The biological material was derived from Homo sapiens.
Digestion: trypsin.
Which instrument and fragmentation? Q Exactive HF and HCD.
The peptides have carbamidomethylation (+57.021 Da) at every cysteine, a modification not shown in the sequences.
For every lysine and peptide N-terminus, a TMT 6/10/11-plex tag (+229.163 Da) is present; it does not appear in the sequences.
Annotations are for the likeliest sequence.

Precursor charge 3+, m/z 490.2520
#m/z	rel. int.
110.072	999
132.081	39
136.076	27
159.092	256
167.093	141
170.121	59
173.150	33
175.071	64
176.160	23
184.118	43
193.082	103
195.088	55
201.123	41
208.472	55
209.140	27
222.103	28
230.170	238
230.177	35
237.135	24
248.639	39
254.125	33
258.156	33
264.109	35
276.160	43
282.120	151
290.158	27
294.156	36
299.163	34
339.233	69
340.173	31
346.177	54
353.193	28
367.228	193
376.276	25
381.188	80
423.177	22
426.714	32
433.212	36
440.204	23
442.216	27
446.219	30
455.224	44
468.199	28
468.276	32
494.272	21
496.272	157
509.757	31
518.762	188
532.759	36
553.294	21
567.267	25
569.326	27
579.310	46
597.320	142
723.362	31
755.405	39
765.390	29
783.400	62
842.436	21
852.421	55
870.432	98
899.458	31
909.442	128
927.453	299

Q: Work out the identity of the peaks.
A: 110.072: Imm-H, 159.092: Imm-W, 167.093: int GH-CO, 175.071: y2-H2O, 184.118: b1++, 193.082: y2, 195.088: int GH, 201.123: int IS, 209.140: int HV-CO, 230.170: whole tag, 237.135: int HV, 248.639: b2++, 264.109: int SGH-H2O, 282.120: int SGH, 290.158: b3-H2O++, 294.156: int GHV, 299.163: b3++, 339.233: a1, 367.228: b1, 381.188: int SGHV, 426.714: b5-H2O++, 455.224: b6-H2O++, 468.199: int WSGH, 468.276: a2, 496.272: b2, 532.759: b7++, 569.326: a3, 579.310: b3-H2O, 597.320: b3, 755.405: a4, 765.390: b4-H2O, 783.400: b4, 842.436: a5, 852.421: b5-H2O, 870.432: b5, 899.458: a6, 909.442: b6-H2O, 927.453: b6

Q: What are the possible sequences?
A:
1) HETWSGHVISS | 0.99

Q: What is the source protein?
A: Calcium-regulated heat-stable protein 1 (CARHSP1, Q9Y2V2), residues 137 to 147.

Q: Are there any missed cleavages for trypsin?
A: No site was missed.

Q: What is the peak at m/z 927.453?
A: m/z 927.453 is assigned as b6, that is, the first 6 residues (HETWSG), charge 1+.

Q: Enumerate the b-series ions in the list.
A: b1, b2, b3, b4, b5, b6 and b7.